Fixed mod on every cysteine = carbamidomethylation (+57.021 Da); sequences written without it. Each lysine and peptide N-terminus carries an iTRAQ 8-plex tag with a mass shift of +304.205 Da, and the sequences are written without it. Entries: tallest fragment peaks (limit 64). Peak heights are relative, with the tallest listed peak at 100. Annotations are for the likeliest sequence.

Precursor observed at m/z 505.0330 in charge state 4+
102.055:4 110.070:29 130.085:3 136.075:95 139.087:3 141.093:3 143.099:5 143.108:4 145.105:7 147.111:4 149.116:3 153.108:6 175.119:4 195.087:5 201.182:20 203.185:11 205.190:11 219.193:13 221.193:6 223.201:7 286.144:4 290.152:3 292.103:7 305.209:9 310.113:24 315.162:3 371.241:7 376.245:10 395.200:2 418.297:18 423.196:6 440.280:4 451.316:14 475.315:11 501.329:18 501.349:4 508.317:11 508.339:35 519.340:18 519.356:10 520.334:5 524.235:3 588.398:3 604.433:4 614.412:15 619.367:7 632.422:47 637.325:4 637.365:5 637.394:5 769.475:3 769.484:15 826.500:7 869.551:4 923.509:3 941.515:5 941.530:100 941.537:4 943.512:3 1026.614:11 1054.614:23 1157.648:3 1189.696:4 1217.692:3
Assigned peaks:
ion	m/z
Imm-E	102.06
Imm-H	110.07
Imm-Y	136.08
internal HG	195.09
intact tag	305.21
internal HGD	310.11
b4-H2O++	376.25
b1	418.30
internal IHGD	423.20
y1	451.32
b2-H2O	501.33
y2	508.34
b2	519.34
a3	604.43
b3-H2O	614.41
y3-H2O	619.37
b3	632.42
y3	637.39
b4	769.48
b5	826.50
b6-H2O	923.51
b6	941.54
a7	1026.61
b7	1054.61
b8	1217.69
Proposed sequence: LTIHGDLYYEGK
ID confidence: 99%
PTMs: only the fixed ones; Formula: C79[13C]14H145N21[15N]2O26; Theoretical neutral mass: 2016.1142 Da; Precursor mass error: -5.6 ppm; Matched intensity: 57%; Bonds covered: 11 of 11; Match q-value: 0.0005; Organism: Felis catus; Neutral mass: 2016.103 Da

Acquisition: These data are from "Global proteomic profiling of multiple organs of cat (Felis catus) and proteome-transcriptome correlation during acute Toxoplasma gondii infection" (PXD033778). The sample originates from Felis catus. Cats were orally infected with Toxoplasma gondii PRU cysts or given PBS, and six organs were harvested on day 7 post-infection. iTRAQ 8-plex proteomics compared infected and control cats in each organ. Sample details: time: 7 days post-infection. The protease used was trypsin. Mass spectrometer: TripleTOF 5600.